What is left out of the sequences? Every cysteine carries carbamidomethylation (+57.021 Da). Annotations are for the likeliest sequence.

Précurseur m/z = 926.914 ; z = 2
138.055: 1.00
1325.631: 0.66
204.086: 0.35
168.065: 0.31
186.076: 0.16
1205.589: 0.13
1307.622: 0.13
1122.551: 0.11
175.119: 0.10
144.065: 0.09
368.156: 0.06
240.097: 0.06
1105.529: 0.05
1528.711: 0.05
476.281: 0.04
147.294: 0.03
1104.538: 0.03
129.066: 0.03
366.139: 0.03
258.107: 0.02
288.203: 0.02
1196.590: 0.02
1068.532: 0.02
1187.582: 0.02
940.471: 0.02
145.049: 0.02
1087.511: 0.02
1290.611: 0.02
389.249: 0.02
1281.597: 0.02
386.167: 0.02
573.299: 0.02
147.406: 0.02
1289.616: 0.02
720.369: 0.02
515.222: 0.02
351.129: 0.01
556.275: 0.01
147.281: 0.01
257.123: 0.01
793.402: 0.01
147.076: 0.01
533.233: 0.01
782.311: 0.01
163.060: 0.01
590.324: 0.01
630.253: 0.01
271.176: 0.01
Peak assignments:
ox HexNAc fragment 138.055
ox HexNAc fragment 144.065
ox HexNAc-2H2O 168.065
y1+ 175.119
ox HexNAc-H2O 186.076
ox HexNAc 204.086
b2-H2O+ 240.097
int. QQ 257.123
b2+ 258.107
y2-NH3+ 271.176
y2+ 288.203
ox HexHexNAc 366.139
b3-H2O+ 368.156
b3+ 386.167
y3+ 389.249
y4+ 476.281
b4-H2O+ 515.222
b4+ 533.233
y5-NH3+ 573.299
y5+ 590.324
b5-NH3+ 630.253
y6-NH3+ 720.369
Y0+ 1122.551
Y1+ 1325.631
Y2+ 1528.711
Rank 1: EQQFN[+730.2644]STIR
Est. probability: 0.90
Modified residues: an N-glycan of composition HexNAc2Hex2 on N5
Elemental formula: C75H121N17O37
Calculated monoisotopic mass: 1851.8109 Da
Observed mass: 1851.813 Da

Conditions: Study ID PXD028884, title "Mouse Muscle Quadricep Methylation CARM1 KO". Source organism: Mus musculus. Sample conditions: material: quadriceps muscle; genotype: CARM1 muscle knockout; extract: monomethyl arginine immunoaffinity enrichment. Digestion of the proteins employed trypsin. Spectra from Q Exactive HF, fragmentation method HCD.